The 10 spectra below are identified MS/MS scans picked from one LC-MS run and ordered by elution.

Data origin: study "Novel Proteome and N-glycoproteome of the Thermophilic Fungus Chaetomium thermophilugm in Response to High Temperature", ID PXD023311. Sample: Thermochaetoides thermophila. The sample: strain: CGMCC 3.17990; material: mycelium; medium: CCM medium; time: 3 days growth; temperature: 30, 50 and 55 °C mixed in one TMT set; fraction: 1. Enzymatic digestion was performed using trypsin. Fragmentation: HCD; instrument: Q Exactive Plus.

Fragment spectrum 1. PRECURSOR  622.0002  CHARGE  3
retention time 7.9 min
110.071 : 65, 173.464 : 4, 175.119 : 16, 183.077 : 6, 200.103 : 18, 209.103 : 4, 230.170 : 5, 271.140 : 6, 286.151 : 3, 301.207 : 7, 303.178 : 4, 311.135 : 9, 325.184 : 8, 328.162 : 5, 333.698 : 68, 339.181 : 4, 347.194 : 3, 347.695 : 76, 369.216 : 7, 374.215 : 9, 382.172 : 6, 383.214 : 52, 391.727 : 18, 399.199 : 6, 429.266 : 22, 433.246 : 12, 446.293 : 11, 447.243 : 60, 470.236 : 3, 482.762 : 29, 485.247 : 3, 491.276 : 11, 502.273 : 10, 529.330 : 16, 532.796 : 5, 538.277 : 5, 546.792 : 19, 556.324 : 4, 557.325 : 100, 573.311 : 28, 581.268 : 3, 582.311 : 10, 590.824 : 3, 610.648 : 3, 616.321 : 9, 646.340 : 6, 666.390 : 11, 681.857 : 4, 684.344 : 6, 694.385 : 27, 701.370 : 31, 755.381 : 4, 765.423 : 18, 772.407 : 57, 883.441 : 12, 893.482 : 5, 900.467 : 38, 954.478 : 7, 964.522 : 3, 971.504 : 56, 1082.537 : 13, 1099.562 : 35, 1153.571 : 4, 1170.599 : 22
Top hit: (tmt)-AQQHAQAQAQAQAQR
Match probability: 90%
Peak assignments: b3 = 557.325, b4++ = 347.695, H immonium = 110.071, b6++ = 447.243, y7 = 772.407, y9 = 971.504, b5++ = 383.214, y8 = 900.467, y10 = 1099.562, y6 = 701.370, b7++ = 482.762, y5 = 573.311, b4 = 694.385, b2 = 429.266, y11 = 1170.599, b8++ = 546.792, internal-AQ = 200.103, b5 = 765.423, y1 = 175.119, a3 = 529.330, y10-NH3 = 1082.537, y8-NH3 = 883.441, a4 = 666.390, b9++ = 582.311, y4 = 502.273, y3 = 374.215, precursor-NH3+++ = 616.321, y9-NH3 = 954.478, b1 = 301.207, y6-NH3 = 684.344, internal-AQA = 271.140, b10++ = 646.340, internal-AQAQ = 399.199, b6 = 893.482, b8-NH3++ = 538.277, internal-QAQ = 328.162, intact tag = 230.170, y11-NH3 = 1153.571, internal-HA = 209.103, y2 = 303.178, y7-NH3 = 755.381, b11++ = 681.857, b4-NH3++ = 339.181, y2-NH3 = 286.151, b7 = 964.522, y4-NH3 = 485.247

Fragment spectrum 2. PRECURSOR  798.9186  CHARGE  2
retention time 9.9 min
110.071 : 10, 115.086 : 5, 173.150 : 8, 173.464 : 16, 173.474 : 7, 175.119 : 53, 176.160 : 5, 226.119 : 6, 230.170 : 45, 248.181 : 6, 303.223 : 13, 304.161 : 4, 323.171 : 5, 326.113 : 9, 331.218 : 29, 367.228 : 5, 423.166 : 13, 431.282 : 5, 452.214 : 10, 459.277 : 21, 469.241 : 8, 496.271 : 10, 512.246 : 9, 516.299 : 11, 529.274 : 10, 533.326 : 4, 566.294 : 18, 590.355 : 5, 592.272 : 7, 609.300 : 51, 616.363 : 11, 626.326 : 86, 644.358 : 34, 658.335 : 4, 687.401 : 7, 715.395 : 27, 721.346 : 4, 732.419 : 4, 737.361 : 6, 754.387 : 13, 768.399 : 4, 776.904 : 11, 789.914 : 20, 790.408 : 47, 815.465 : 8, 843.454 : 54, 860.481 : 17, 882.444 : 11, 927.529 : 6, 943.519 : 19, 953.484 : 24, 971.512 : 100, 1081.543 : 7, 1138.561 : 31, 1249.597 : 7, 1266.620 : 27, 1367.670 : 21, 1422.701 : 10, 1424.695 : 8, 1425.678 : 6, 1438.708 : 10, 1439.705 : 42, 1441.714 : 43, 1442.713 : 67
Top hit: (tmt)-TQGQAQQPPQER
Match probability: 99%
Peak assignments: b7 = 971.512, y5 = 626.326, b6 = 843.454, y1 = 175.119, y5-NH3 = 609.300, precursor-NH3++ = 790.408, intact tag = 230.170, b4 = 644.358, y10 = 1138.561, b1 = 331.218, y11 = 1266.620, b5 = 715.395, y8 = 953.484, b2 = 459.277, precursor-H2O++ = 789.914, a7 = 943.519, y6 = 754.387, a1 = 303.223, a4 = 616.363, y7 = 882.444, b3 = 516.299, internal-PPQE = 452.214, y4 = 529.274, y4-NH3 = 512.246, a5 = 687.401, y11-NH3 = 1249.597, y9 = 1081.543, internal-QP = 226.119, y6-NH3 = 737.361, a2 = 431.282, internal-QPP = 323.171, y2 = 304.161

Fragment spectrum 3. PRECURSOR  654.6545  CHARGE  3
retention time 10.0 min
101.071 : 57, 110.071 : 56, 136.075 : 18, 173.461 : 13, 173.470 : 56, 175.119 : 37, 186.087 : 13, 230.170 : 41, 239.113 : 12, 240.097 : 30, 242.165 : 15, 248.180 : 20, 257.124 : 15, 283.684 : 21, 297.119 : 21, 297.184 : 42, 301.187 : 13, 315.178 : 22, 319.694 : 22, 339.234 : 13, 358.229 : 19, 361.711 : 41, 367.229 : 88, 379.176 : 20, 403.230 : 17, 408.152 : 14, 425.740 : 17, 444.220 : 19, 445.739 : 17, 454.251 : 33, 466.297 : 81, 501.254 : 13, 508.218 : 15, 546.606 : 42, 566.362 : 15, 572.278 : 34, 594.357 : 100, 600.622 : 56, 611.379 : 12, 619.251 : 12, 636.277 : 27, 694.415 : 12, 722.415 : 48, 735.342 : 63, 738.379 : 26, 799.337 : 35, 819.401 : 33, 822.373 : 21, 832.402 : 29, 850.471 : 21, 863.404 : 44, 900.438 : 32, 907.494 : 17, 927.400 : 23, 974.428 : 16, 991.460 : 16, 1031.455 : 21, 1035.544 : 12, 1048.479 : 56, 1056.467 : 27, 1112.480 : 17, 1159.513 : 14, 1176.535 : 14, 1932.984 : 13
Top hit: (tmt)-HVQQQGQQYQEGM(ox)R
Match probability: 99%
Peak assignments: b3 = 594.357, b1 = 367.229, b2 = 466.297, y6-CH4SO = 735.342, Q immonium = 101.071, y9-CH4SO = 1048.479, H immonium = 110.071, b4 = 722.415, y7-CH4SO = 863.404, intact tag = 230.170, b4++ = 361.711, y1 = 175.119, y6 = 799.337, y5-CH4SO = 572.278, b6++ = 454.251, y5 = 636.277, y7 = 927.400, y3-CH4SO = 315.178, b5 = 850.471, y3 = 379.176, y4-CH4SO = 444.220, Y immonium = 136.075, b6-NH3++ = 445.739, y9 = 1112.480, b6 = 907.494, b5++ = 425.740, y8-CH4SO = 991.460, y4 = 508.218, a3 = 566.362, internal-QQ = 257.124, y10-CH4SO = 1176.535, internal-QG = 186.087, a1 = 339.234, b7 = 1035.544, a4 = 694.415, y5-NH3 = 619.251

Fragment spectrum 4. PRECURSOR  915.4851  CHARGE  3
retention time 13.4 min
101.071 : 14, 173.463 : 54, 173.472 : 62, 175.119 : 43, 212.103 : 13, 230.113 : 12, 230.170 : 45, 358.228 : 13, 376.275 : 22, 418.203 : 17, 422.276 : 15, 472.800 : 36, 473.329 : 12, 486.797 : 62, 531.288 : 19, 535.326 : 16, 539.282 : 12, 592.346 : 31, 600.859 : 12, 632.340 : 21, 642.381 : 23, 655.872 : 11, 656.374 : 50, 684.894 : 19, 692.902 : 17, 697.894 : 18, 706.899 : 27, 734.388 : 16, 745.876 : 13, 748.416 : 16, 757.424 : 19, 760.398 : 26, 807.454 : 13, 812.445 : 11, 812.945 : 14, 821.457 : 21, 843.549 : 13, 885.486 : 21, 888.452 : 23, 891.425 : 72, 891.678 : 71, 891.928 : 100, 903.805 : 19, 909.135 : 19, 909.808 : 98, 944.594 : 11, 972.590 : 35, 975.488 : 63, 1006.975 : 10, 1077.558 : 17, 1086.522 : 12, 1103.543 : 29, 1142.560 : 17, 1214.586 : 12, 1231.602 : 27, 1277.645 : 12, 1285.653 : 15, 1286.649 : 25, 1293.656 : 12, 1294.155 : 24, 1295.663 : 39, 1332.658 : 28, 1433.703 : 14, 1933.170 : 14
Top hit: (tmt)-QK(tmt)QEPNQTTQQSQQTLQDR
Match probability: 99%
Peak assignments: precursor-NH3+++ = 909.808, y8 = 975.488, b4++ = 486.797, b7++ = 656.374, intact tag = 230.170, y1 = 175.119, b4 = 972.590, b6++ = 592.346, y9 = 1103.543, y11 = 1332.658, y10 = 1231.602, b8++ = 706.899, y6 = 760.398, y7 = 888.452, b11++ = 885.486, b10++ = 821.457, y5 = 632.340, y4 = 531.288, b9++ = 757.424, b8-H2O++ = 697.894, y3 = 418.203, b9-H2O++ = 748.416, b5++ = 535.326, b18++ = 1285.653, b3++ = 422.276, y12 = 1433.703, Q immonium = 101.071, b10-NH3++ = 812.945, internal-PN = 212.103, b3 = 843.549, b1 = 358.228, internal-QT = 230.113, y10-NH3 = 1214.586, y9-NH3 = 1086.522, b10-H2O++ = 812.445, a4 = 944.594, y17-NH3++ = 1006.975

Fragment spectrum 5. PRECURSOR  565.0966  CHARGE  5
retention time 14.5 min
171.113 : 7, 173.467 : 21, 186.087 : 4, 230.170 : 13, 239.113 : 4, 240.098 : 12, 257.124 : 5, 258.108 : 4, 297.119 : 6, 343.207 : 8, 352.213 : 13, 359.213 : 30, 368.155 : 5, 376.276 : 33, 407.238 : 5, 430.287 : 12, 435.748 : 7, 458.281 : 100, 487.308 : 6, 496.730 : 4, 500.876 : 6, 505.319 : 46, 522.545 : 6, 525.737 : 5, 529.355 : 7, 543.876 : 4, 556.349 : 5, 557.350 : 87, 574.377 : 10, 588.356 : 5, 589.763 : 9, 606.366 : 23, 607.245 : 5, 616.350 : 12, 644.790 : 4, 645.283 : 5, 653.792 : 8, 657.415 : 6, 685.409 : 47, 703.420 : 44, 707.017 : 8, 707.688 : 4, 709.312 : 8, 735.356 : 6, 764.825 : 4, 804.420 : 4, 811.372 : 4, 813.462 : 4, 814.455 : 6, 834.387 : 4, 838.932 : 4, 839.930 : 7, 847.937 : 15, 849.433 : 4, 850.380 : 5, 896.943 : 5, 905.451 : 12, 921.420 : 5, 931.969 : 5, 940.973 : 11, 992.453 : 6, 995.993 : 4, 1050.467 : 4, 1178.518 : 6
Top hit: (tmt)-EVVQQGAADSAARPHDEQPTEK(tmt)
Match probability: 99%
Peak assignments: b2 = 458.281, b3 = 557.350, b4 = 685.409, y2 = 505.319, y4 = 703.420, y1 = 376.276, b1 = 359.213, y3 = 606.366, y13++ = 847.937, intact tag = 230.170, y4++ = 352.213, y14++ = 905.451, a2 = 430.287, internal-EQ-H2O = 240.098, y15++ = 940.973, b18+++ = 707.017, y4-H2O++ = 343.207, a3 = 529.355, y2-H2O = 487.308, a4 = 657.415, y5-NH3 = 814.455, y14-NH3++ = 896.943, internal-PHDEQ = 607.245, internal-QQ = 257.124, y3-H2O = 588.356, y15-H2O++ = 931.969, y5-H2O++ = 407.238, b5 = 813.462, y13-H2O++ = 838.932, internal-EQ = 258.108, internal-QG = 186.087, b17++ = 995.993, y12++ = 804.420

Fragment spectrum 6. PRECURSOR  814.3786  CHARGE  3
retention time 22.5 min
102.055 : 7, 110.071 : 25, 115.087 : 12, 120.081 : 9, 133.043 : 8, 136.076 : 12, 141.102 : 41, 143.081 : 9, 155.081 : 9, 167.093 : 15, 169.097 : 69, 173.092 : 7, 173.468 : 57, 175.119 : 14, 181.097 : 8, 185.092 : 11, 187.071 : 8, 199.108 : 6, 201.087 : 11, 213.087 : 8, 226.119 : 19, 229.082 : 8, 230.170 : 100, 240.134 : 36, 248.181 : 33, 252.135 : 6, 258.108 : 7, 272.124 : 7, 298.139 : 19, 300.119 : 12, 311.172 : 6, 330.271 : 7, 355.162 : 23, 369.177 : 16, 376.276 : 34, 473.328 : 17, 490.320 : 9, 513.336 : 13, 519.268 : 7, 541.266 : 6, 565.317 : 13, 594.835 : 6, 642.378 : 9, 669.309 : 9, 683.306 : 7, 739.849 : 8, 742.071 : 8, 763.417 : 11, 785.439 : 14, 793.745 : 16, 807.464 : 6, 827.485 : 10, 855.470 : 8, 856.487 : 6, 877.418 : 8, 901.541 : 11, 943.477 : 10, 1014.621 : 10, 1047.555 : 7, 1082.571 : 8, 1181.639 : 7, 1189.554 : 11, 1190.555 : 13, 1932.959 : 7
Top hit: (tmt)-SFTPTASGNC(cam)PSQTQEASWR
Match probability: 90%
Peak assignments: intact tag = 230.170, y1 = 175.119, b3 = 565.317, y10 isotope = 1190.555, y10 = 1189.554, b5 = 763.417, F immonium = 120.081, C(cam) immonium = 133.043, y7 = 877.418, E immonium = 102.055, y4 = 519.268

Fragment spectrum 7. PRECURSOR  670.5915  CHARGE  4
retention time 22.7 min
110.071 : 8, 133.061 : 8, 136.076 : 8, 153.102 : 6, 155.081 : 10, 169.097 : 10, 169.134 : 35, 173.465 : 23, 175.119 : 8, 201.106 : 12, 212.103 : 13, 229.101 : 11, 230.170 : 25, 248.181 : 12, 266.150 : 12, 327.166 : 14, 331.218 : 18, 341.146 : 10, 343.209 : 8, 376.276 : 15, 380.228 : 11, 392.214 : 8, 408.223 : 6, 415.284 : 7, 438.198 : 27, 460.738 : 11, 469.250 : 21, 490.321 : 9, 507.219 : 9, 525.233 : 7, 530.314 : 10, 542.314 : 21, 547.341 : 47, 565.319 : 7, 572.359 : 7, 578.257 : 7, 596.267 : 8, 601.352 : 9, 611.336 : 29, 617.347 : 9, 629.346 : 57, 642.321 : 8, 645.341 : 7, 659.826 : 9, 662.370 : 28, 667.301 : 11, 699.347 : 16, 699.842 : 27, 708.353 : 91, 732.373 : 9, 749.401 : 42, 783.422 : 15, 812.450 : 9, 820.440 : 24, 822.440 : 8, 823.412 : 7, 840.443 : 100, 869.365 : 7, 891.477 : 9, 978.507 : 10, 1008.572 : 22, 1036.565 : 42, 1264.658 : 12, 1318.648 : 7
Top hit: (tmt)-TPNSPGGPVPMPPAGDSAASDGK(tmt)N
Match probability: 99%
Peak assignments: b7 = 840.443, y13++ = 708.353, b4 = 629.346, y3 = 547.341, y5 = 749.401, b9 = 1036.565, b4-H2O = 611.336, y4 = 662.370, internal-PPAGD = 438.198, y13-NH3++ = 699.842, intact tag = 230.170, y6 = 820.440, a9 = 1008.572, b3 = 542.314, b1 = 331.218, y13-H2O++ = 699.347, b6 = 783.422, internal-PN = 212.103, internal-PPA = 266.150, b11 = 1264.658, internal-PM-CO = 201.106, internal-PM = 229.101, y3-NH3 = 530.314, y8 = 978.507, internal-PAGD = 341.146, internal-PA = 169.097, internal-PG = 155.081, y7 = 891.477, y5-NH3 = 732.373, a7 = 812.450, y12++ = 659.826, a4 = 601.352, internal-SDGK(tmt) = 617.347, y2 = 490.321, b7-H2O = 822.440, y1 = 133.061, internal-PPAGDS = 525.233, y12 = 1318.648, y4-NH3 = 645.341, internal-GK(tmt) = 415.284, b7-NH3 = 823.412, internal-PGGPV = 408.223

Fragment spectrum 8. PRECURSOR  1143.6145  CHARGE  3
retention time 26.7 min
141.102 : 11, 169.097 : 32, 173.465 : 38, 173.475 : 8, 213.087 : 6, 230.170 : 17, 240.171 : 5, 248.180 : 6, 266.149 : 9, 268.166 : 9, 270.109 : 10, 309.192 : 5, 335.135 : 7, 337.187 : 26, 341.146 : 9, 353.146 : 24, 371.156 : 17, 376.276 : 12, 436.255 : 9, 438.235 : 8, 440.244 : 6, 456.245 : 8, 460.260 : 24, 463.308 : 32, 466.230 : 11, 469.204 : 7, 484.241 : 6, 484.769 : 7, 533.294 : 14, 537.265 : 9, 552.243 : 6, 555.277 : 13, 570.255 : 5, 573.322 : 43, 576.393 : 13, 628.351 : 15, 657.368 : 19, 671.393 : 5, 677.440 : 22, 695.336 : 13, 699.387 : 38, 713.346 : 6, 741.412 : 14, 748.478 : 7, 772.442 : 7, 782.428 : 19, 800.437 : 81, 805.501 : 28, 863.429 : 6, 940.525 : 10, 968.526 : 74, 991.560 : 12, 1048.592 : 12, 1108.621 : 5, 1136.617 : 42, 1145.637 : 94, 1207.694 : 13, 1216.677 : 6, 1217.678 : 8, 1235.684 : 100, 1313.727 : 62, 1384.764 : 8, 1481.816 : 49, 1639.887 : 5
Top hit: (tmt)-TEPAATPAPAVPDGTLAGTPAPAPGGEGATISK(tmt)
Match probability: 99%
Peak assignments: b11 = 1235.684, y10 = 1145.637, b6 = 800.437, b8 = 968.526, y12 = 1313.727, y14 = 1481.816, y10++ = 573.322, b10 = 1136.617, b5 = 699.387, internal-PA = 169.097, y2 = 463.308, y6 = 805.501, internal-PAPA = 337.187, b2 = 460.260, y4 = 677.440, y12++ = 657.368, b6-H2O = 782.428, intact tag = 230.170, internal-PDGT = 371.156, b4 = 628.351, y14++ = 741.412, y3 = 576.393, internal-PDGTLA = 555.277, a11 = 1207.694, y9 = 1048.592, y8 = 991.560, y1 = 376.276, internal-PA-CO = 141.102, internal-PDG = 270.109, a8 = 940.525, internal-PAV = 268.166, internal-PAVPDG = 537.265, internal-PAP = 266.149, internal-PGGE = 341.146, internal-PAPAV = 436.255, y13 = 1384.764, internal-PAATP = 438.235, b11-H2O = 1217.678, internal-PGGEGA = 469.204, a6 = 772.442, y5 = 748.478, y11 = 1216.677, internal-PDGTL = 484.241, internal-PD = 213.087, a5 = 671.393, y16 = 1639.887, a10 = 1108.621

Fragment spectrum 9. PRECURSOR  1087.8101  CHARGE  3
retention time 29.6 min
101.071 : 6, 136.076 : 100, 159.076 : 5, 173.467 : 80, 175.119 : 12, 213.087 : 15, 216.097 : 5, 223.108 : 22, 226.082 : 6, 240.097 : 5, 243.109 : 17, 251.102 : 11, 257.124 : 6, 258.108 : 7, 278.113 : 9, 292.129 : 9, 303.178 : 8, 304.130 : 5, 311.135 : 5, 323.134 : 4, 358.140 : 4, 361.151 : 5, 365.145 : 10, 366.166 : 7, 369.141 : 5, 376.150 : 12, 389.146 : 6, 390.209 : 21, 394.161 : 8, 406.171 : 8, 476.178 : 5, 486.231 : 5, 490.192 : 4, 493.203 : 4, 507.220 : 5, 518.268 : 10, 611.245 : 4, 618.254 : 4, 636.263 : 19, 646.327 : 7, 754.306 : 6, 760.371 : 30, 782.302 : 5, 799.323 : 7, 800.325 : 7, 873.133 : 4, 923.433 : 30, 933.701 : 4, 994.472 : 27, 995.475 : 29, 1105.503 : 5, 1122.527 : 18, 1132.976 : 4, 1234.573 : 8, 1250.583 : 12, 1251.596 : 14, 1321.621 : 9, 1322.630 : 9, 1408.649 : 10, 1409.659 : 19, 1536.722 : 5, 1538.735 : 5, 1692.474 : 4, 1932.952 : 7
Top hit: (ac)-TSYNQYGQGEAASYYQSAQQAYNQQSQR
Match probability: 99%
Peak assignments: Y immonium = 136.076, y7 = 923.433, y6 = 760.371, y8 isotope = 995.475, y8 = 994.472, internal-SY-CO = 223.108, y3 = 390.209, b5 = 636.263, y9 = 1122.527, internal-NQ = 243.109, b2-H2O = 213.087, y10 isotope = 1251.596, b3-H2O = 376.150, y10 = 1250.583, y1 = 175.119, internal-SY = 251.102, y12 = 1408.649, internal-SYN = 365.145, y4 = 518.268, y11 isotope = 1322.630, y11 = 1321.621, internal-YN = 278.113, internal-QY = 292.129, internal-YNQ = 406.171, y2 = 303.178, b3 = 394.161, y5 = 646.327, a3 = 366.166, internal-GEA = 258.108, b6 = 799.323, Q immonium = 101.071, internal-QQ = 257.124, y13 = 1536.722, internal-GEA-H2O = 240.097, b6-NH3 = 782.302, y9-NH3 = 1105.503, internal-AS = 159.076, internal-QS = 216.097, b4-H2O = 490.192, b5-H2O = 618.254, internal-SYNQ = 493.203

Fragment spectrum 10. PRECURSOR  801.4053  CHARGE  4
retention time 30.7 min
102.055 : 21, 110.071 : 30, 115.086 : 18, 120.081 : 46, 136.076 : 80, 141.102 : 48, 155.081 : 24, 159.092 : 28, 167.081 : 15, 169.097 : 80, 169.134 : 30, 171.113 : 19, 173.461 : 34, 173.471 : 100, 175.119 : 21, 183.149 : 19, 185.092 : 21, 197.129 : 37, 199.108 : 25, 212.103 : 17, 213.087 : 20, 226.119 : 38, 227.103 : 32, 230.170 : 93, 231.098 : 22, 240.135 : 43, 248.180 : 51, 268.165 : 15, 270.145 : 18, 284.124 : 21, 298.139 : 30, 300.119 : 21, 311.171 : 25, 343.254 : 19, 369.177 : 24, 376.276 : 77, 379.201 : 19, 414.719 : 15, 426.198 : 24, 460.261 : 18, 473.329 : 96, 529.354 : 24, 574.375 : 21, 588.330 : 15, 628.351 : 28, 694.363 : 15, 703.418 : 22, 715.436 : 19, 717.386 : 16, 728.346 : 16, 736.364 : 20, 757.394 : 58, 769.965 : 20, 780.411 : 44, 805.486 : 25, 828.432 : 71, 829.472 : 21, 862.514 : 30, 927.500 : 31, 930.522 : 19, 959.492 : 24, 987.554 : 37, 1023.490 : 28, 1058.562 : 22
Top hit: (tmt)-ISVWNTGPEAGTDGPAGGAIVNQSSIATM(ox)R
Match probability: 90%
Peak assignments: intact tag = 230.170, b7 = 987.554, W immonium = 159.092, y9 = 1023.490, y9-CH4SO = 959.492, b3 = 529.354, y10-CH4SO = 1058.562, E immonium = 102.055, y1 = 175.119, b5 = 829.472, b4 = 715.436, b1 = 343.254, b6 = 930.522, y3++ = 212.103, y7-CH4SO = 717.386, y6 = 694.363